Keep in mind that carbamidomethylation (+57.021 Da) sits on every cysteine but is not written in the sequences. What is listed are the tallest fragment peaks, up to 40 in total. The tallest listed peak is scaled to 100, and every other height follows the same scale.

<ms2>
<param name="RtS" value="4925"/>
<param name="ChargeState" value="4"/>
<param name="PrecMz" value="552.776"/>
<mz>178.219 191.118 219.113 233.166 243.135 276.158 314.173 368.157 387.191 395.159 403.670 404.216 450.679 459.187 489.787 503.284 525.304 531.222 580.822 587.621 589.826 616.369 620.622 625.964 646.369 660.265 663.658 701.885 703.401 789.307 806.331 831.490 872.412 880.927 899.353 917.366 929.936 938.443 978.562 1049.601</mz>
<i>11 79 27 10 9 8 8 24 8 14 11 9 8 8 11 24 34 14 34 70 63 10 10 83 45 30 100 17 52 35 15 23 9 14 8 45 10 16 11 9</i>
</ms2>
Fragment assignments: 276.16 -> y(2)+ +EK, 404.22 -> y(3)+ +Q, 503.28 -> y(4)+ +V, 616.37 -> y(5)+ +I, 703.40 -> y(6)+ +S, 831.49 -> y(7)+ +K, 978.56 -> y(8)+ +F, 489.79 -> y(8)++, 1049.60 -> y(9)+ +A, 525.30 -> y(9)++, 589.83 -> y(10)++ +E, 646.37 -> y(11)++ +I, 368.16 -> b(3)+ +TEH, 531.22 -> b(4)+ +Y, 660.27 -> b(5)+ +E, 789.31 -> b(6)+ +E, 395.16 -> b(6)++, 917.37 -> b(7)+ +Q, 459.19 -> b(7)++, 387.19 -> y(3)-NH3+, 580.82 -> y(10)-H2O++, 701.89 -> y(12)-NH3++, 899.35 -> b(7)-H2O+, 191.12 -> internal-AF-CO, 219.11 -> internal-AF, 243.14 -> internal-IE, 314.17 -> internal-IEA
Match: TEHYEEQIEAFKSIVQEK
Certainty: 99%
Molecular formula: C98H150N24O34; Calculated monoisotopic mass: 2207.0746 Da; Intensity explained: 64%; Bond coverage: 14 of 17; Species: Macaca mulatta; Order taken from the database: T1-H3, E17-K18

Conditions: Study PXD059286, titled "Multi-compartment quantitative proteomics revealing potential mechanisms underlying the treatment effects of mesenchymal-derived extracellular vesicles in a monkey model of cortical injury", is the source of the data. Species of origin: Macaca mulatta. Experimental condition: material: depleted plasma; health: cortical injury of primary motor cortex; time: 14 days after injury (before second infusion). The proteins had been digested by trypsin. Acquisition: HCD on Orbitrap Fusion Lumos.